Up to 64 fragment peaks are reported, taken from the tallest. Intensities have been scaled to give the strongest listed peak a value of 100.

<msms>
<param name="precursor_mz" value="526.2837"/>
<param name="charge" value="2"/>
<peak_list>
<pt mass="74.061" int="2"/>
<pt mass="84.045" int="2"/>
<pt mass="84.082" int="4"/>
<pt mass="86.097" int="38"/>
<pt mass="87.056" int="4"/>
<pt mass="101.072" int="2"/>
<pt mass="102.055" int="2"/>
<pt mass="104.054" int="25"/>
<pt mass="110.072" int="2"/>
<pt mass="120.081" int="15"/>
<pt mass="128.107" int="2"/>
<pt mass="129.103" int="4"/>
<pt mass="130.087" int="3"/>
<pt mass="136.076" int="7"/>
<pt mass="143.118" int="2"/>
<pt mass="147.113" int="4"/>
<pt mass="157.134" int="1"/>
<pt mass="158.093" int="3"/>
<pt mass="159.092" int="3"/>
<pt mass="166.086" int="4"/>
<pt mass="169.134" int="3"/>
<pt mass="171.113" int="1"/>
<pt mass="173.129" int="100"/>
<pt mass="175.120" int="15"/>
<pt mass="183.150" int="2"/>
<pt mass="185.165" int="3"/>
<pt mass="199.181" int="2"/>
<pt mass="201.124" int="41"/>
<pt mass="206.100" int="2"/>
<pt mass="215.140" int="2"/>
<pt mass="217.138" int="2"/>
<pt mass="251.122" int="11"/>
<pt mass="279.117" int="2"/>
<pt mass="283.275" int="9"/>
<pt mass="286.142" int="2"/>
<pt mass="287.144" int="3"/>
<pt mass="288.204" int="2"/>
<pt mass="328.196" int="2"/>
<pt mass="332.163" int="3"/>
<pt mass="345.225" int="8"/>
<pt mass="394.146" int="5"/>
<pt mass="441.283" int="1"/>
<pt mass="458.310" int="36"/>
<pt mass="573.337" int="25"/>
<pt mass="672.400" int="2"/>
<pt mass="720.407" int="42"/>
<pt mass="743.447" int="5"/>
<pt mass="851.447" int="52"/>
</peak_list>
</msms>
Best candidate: SLMFDLGLR
Reliability: firm, 99%
Modifications: none
Chemical formula: C47H78N12O13S
Calculated monoisotopic mass: 1050.5532 Da
Precursor error: -0.3 ppm
Backbone bonds with an ion: 7 of 8
Organism: Sordaria macrospora
Stretches of unproven order: S1-L2
Fragment matches: 175.120 is y(1), 288.204 is y(2), 345.225 is y(3), 458.310 is y(4), 573.337 is y(5), 720.407 is y(6), 851.447 is y(7), 201.124 is b(2), 332.163 is b(3), 158.093 is y(1)-NH3, 328.196 is y(3)-NH3, 441.283 is y(4)-NH3, 173.129 is a(2), 143.118 is int(LG-CO), 171.113 is int(LG), 251.122 is int(MF-CO), 279.117 is int(MF), 286.142 is int(DLG), 394.146 is int(MFD), 86.097 is immonium L/I, 104.054 is immonium M, 120.081 is immonium F

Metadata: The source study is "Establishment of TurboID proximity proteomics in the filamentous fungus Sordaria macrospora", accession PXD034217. Organism: Sordaria macrospora. Mycelium ground in liquid nitrogen, lysed, SDS-denatured; biotinylated proteins enriched on Strep-Tactin Sepharose, short SDS-PAGE, in-gel trypsin digest, C18 StageTips; nanoLC C18 50 cm, Q Exactive HF, HCD, label-free quantification (MaxQuant). Sample details: material: mycelium; medium: Sordaria Westergaard's medium with 50 nM biotin and 40 mg/L arginine; time: 4 days growth; treatment: biotin boost 10 µM, 30 min; extract: biotin affinity purification (Strep-Tactin). For digestion, trypsin was used. MS instrument: Q Exactive HF. Multiply charged fragments may be listed at their singly charged m/z, since the data were charge-deconvoluted.